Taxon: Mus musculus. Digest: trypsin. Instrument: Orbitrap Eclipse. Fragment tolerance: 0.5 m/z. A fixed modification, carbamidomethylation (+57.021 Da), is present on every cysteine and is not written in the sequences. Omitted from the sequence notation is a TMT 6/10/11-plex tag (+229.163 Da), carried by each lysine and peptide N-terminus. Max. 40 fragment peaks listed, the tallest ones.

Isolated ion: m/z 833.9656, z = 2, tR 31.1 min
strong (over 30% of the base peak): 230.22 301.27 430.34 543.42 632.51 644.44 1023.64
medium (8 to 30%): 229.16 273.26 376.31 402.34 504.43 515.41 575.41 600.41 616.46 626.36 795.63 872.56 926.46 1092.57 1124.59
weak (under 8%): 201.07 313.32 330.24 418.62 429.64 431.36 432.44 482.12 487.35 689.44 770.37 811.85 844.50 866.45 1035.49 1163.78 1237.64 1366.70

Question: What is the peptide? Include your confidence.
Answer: AEITPMYGAQK
Confidence in the match: high, 99%

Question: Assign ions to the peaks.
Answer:
a1	273.26
b1	301.27
y1	376.31
a2	402.34
b2	430.34
b2 M+1	431.36
y2-NH3	487.35
y2	504.43
a3	515.41
b3	543.42
y3	575.41
a4	616.46
b4-H2O	626.36
y4	632.51
b4	644.44
y5	795.63
a6	844.50
b6	872.56
y6	926.46
y7	1023.64
b7	1035.49
b8	1092.57
y8	1124.59
b9	1163.78
y9	1237.64
y10	1366.70

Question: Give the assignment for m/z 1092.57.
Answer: m/z 1092.57 is labelled b8, which refers to the first 8 residues (AEITPMYG), charge 1+.

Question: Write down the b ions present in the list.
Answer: b1, b2, b3, b4, b6, b7, b8 and b9.

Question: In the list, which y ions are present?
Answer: y1, y2, y3, y4, y5, y6, y7, y8, y9 and y10.

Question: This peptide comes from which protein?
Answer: Growth hormone-inducible transmembrane protein (Ghitm, Q91VC9), residues 303 to 313.